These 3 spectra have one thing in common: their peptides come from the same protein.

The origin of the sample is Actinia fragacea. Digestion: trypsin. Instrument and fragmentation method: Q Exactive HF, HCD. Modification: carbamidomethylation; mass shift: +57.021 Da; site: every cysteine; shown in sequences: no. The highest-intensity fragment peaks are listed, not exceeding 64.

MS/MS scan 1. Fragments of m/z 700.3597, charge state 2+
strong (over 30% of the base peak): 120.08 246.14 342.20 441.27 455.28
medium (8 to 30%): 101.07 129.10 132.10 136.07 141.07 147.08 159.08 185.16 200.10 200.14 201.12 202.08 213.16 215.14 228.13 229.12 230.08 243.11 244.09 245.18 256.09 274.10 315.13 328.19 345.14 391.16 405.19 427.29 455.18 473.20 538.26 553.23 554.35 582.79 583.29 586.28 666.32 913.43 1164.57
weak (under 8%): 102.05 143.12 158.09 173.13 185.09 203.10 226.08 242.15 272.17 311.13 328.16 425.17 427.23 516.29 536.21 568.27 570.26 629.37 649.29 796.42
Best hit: GTDAQIQQAQNLI [secure]
Matched peaks:
- 132.10: y1 +I
- 245.18: y2 +L
- 159.08: b2 +GT
- 274.10: b3 +D
- 345.14: b4 +A
- 473.20: b5 +Q
- 586.28: b6 +I
- 913.43: b9 +QQA
- 342.20: y3-17
- 141.07: b2-18
- 256.09: b3-18
- 455.18: b5-18
- 568.27: b6-18
- 315.13: internal DAQ
- 328.16: internal QQA
- 427.23: internal AQNL
- 101.07: immonium Q

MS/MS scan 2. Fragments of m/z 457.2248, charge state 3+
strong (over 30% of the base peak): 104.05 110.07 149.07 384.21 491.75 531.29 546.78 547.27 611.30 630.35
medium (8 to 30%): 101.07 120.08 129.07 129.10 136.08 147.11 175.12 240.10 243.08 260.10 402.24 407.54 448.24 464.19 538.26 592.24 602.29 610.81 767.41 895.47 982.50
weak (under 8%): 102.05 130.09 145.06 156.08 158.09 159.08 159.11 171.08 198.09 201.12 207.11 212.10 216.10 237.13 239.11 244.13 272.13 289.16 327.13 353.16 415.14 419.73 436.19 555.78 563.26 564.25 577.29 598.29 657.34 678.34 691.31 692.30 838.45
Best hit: MQQSGAHVELNR [secure]
Matched peaks:
- 175.12: y1 +R
- 289.16: y2 +N
- 402.24: y3 +L
- 531.29: y4 +E
- 630.35: y5 +V
- 767.41: y6 +H
- 384.21: y6^2+
- 838.45: y7 +A
- 419.73: y7^2+
- 895.47: y8 +G
- 448.24: y8^2+
- 982.50: y9 +S
- 491.75: y9^2+
- 555.78: y10^2+ +Q
- 260.10: b2 +MQ
- 158.09: y1-17
- 272.13: y2-17
- 546.78: y10-18^2+
- 547.27: y10-17^2+
- 610.81: y11-18^2+
- 611.30: y11-17^2+
- 243.08: b2-17
- 129.07: internal GA
- 145.06: internal SG
- 198.09: internal QS-18
- 216.10: internal QS
- 237.13: internal HV
- 353.16: internal SGAH
- 101.07: immonium Q
- 102.05: immonium E
- 104.05: immonium M
- 110.07: immonium H

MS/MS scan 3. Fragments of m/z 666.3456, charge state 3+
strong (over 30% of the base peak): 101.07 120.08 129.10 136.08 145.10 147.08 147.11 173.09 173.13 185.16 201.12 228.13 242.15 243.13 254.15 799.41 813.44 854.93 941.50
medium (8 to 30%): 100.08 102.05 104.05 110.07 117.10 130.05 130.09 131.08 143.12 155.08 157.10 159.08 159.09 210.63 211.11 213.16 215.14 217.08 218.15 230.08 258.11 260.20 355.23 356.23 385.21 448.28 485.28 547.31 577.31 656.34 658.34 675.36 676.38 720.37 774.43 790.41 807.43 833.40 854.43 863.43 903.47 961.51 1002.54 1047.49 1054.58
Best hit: ATVQGTQEQIQHVESTIK [secure]
Matched peaks:
- 147.11: y1 +K
- 260.20: y2 +I
- 448.28: y4 +ST
- 577.31: y5 +E
- 676.38: y6 +V
- 813.44: y7 +H
- 941.50: y8 +Q
- 1054.58: y9 +I
- 656.34: y11^2+ +EQ
- 720.37: y12^2+ +Q
- 799.41: y14^2+ +GT
- 863.43: y15^2+ +Q
- 173.09: b2 +AT
- 129.10: y1-18
- 130.09: y1-17
- 790.41: y14-18^2+
- 854.43: y15-18^2+
- 854.93: y15-17^2+
- 155.08: b2-18
- 254.15: b3-18
- 145.10: a2
- 101.07: immonium Q
- 102.05: immonium E
- 110.07: immonium H

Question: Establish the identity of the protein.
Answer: Far upstream element-binding protein 3-like isoform X1 (LOC116290080, A0A6P8H924, Actinia tenebrosa).

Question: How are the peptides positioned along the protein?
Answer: ATVQGTQEQIQHVESTIK (351-368), MQQSGAHVELNR (419-430), GTDAQIQQAQNLI (445-457).

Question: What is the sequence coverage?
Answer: That is 43 of 663 residues, so 6%.